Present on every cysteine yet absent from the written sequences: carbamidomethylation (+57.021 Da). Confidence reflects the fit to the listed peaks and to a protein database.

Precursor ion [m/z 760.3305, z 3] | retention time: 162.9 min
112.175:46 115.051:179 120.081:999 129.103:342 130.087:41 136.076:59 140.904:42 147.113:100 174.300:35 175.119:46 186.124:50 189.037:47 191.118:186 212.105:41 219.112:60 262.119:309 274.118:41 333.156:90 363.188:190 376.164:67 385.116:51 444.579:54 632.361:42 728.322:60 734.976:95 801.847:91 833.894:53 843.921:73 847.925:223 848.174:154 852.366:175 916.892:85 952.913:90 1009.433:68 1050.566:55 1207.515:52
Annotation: 147.11: y1 +K | 363.19: y3 +SE | 1207.52: y10 | 728.32: y12^2+ +TF | 801.85: y13^2+ +F | 852.37: y14^2+ +T | 916.89: y15^2+ +E | 1009.43: y17^2+ +NA | 115.05: b1 +(carb)-A | 262.12: b2 +F | 376.16: b3 +N | 129.10: y1-18 | 130.09: y1-17 | 333.16: FNA internal | 120.08: imm(F)
Ranking:
1. (carb)-AFNAETFTFHADM(ox)CTLSEK - medium
Observed mass: 2277.970 Da

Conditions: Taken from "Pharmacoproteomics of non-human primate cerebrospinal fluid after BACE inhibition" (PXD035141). The sample was prepared from Macaca mulatta. Conditions of this sample: material: cerebrospinal fluid. The digesting enzyme was trypsin. Note that the data were acquired on Q Exactive with HCD fragmentation.